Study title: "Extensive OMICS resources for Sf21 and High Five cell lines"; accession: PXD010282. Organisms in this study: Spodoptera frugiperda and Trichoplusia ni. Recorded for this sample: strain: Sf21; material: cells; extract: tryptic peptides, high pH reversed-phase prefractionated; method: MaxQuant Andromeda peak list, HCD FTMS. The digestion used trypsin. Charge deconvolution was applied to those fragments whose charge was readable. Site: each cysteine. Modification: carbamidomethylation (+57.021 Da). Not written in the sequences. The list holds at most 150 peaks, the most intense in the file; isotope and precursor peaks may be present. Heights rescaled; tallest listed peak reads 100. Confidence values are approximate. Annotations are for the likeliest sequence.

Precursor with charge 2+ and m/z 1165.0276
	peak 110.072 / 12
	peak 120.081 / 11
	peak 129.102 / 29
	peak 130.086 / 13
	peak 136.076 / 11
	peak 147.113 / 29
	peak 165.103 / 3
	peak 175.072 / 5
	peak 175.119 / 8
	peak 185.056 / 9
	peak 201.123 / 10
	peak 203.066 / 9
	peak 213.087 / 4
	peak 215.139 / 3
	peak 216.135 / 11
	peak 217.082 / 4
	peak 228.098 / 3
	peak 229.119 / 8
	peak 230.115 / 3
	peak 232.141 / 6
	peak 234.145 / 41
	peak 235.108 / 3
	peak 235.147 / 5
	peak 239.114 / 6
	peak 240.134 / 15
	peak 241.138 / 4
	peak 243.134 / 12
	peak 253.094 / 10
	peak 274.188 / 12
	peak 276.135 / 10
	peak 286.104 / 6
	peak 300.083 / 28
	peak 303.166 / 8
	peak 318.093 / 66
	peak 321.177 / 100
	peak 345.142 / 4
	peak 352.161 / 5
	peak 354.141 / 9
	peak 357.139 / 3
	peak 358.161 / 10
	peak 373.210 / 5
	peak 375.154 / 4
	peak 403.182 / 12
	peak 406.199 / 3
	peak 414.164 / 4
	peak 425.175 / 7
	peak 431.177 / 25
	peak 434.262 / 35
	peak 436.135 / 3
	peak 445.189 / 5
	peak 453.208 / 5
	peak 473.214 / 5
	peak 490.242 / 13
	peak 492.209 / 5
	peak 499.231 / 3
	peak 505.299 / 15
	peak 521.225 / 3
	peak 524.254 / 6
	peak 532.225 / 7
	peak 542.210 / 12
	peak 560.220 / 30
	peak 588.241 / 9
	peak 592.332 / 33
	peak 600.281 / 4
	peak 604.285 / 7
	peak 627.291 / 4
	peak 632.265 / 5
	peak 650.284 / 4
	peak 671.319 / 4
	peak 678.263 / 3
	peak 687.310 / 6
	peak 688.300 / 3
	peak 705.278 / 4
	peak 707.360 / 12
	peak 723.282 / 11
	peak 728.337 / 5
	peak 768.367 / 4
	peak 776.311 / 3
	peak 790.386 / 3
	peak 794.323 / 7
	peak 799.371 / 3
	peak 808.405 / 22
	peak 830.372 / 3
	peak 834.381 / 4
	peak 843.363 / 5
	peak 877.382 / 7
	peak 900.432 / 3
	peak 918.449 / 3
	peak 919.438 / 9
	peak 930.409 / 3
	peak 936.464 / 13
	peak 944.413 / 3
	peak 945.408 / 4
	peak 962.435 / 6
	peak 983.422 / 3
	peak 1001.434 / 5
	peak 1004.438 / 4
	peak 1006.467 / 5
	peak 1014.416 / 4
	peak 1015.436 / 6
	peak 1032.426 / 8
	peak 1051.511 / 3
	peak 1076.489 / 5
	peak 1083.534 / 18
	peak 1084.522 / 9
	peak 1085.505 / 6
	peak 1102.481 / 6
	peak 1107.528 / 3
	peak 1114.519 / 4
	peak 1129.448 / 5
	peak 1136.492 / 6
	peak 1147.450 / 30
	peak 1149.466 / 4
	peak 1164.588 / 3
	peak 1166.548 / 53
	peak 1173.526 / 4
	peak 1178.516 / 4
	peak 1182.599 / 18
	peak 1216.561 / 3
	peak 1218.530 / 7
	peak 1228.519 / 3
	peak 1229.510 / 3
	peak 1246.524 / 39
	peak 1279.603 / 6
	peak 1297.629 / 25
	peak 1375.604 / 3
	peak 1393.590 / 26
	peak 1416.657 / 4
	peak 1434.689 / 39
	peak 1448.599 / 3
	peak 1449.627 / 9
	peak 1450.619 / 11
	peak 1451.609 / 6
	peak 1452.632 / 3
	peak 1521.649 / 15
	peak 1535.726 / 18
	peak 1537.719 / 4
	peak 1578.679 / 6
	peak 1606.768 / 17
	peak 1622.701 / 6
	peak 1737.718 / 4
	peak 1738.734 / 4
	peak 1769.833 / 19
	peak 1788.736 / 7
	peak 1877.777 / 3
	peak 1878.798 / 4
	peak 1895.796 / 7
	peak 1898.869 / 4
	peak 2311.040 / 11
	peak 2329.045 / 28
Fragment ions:
m/z 147.113: y_1 +K
m/z 234.145: y_2 +S
m/z 321.177: y_3 +S
m/z 434.262: y_4 +I
m/z 505.299: y_5 +A
m/z 592.332: y_6 +S
m/z 707.360: y_7 +D
m/z 808.405: y_8 +T
m/z 936.464: y_9 +Q
m/z 1083.534: y_10 +F
m/z 1182.599: y_11 +V
m/z 1297.629: y_12 +D
m/z 1434.689: y_13 +H
m/z 1535.726: y_14 +T
m/z 768.367: y_14++
m/z 1606.768: y_15 +A
m/z 1769.833: y_16 +Y
m/z 1898.869: y_17 +E
m/z 203.066: b_2 +DS
m/z 318.093: b_3 +D
m/z 431.177: b_4 +L
m/z 560.220: b_5 +E
m/z 723.282: b_6 +Y
m/z 794.323: b_7 +A
m/z 1032.426: b_9 +TH
m/z 1147.450: b_10 +D
m/z 1246.524: b_11 +V
m/z 1393.590: b_12 +F
m/z 1521.649: b_13 +Q
m/z 1622.701: b_14 +T
m/z 1737.718: b_15 +D
m/z 1895.796: b_17 +SA
m/z 129.102: y_1-H2O
m/z 130.086: y_1-NH3
m/z 216.135: y_2-H2O
m/z 303.166: y_3-H2O
m/z 918.449: y_9-H2O
m/z 919.438: y_9-NH3
m/z 185.056: b_2-H2O
m/z 300.083: b_3-H2O
m/z 542.210: b_5-H2O
m/z 705.278: b_6-H2O
m/z 776.311: b_7-H2O
m/z 1014.416: b_9-H2O
m/z 1129.448: b_10-H2O
m/z 1228.519: b_11-H2O
m/z 688.300: b_12-H2O++
m/z 1877.777: b_17-H2O
m/z 175.072: a_2
m/z 403.182: a_4
m/z 532.225: a_5
m/z 1004.438: a_9
m/z 1218.530: a_11
m/z 2329.045: precursor
m/z 201.123: internal IS
m/z 215.139: internal LE-CO
m/z 217.082: internal TD
m/z 229.119: internal DL
m/z 230.115: internal QT
m/z 235.108: internal YA
m/z 239.114: internal TH
m/z 243.134: internal LE
m/z 253.094: internal HD
m/z 276.135: internal FQ
m/z 345.142: internal QTD
m/z 352.161: internal HDV
m/z 354.141: internal THD
m/z 358.161: internal DLE
m/z 375.154: internal TDSA
m/z 406.199: internal LEY
m/z 425.175: internal ATHD
m/z 453.208: internal THDV
m/z 473.214: internal YATH
m/z 492.209: internal FQTD
m/z 499.231: internal HDVF
m/z 521.225: internal DLEY
m/z 110.072: imm(H)
m/z 120.081: imm(F)
m/z 136.076: imm(Y)
m/z 235.147: y_2 isotope
m/z 1738.734: b_15 isotope
Best candidate: DSDLEYATHDVFQTDSAISSK, probability 0.99
PTMs: none
Chemical formula: C99H149N25O40
Calculated monoisotopic mass: 2328.0394 Da
Precursor mass error: +0.6 ppm
Matched intensity: 74%
Observed mass: 2328.041 Da